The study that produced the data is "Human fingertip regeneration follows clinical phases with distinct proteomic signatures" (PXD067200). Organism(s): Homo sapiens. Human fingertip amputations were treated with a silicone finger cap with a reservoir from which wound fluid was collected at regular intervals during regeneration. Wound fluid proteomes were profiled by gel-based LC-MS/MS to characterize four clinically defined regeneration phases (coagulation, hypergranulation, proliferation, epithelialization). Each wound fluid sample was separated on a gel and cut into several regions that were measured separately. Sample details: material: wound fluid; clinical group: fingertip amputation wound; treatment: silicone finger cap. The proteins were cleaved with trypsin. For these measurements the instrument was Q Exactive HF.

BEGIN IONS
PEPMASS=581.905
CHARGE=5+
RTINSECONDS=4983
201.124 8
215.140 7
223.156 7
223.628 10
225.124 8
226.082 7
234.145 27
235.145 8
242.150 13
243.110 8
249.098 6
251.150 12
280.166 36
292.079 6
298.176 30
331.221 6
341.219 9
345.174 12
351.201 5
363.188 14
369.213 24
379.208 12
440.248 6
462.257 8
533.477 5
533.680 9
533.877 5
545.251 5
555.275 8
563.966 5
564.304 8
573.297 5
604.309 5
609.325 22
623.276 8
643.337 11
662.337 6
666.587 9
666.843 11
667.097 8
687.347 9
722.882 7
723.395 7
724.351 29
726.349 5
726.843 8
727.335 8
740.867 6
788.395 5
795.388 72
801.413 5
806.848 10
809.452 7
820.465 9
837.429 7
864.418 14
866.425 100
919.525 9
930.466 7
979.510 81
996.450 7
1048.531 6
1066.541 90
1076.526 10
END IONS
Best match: unassigned
Precursor neutral mass: 2904.489 Da